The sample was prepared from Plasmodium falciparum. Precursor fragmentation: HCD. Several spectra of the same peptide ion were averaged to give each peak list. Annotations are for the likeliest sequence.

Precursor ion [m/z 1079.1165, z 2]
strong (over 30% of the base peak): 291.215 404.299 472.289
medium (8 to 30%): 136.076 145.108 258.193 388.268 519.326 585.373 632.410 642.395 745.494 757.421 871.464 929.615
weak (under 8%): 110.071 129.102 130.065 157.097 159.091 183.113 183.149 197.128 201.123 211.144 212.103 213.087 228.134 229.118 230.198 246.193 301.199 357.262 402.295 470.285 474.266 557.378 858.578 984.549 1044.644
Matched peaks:
291.215 y1 +K[iTRAQ4plex]
404.299 y2 +I
519.326 y3 +D
632.410 y4 +L
745.494 y5 +I
858.578 y6 +L
929.615 y7 +A
1044.644 y8 +D
258.193 b1 +[iTRAQ4plex]-I
357.262 b2 +V
472.289 b3 +D
585.373 b4 +L
642.395 b5 +G
757.421 b6 +D
871.464 b7 +N
984.549 b8 +L
230.198 a1
557.378 a4
201.123 internal DL-CO
228.134 internal NL
229.118 internal DL
145.108 intact tag
Candidate: [iTRAQ4plex]-IVDLGDNLEDALILDIK[iTRAQ4plex] (confidence 99%)
Modified residues: an iTRAQ 4-plex tag on the N-terminus and an iTRAQ 4-plex tag on K17; Cleavages seen: 16 of 16; Order not fixed by the main ion series: none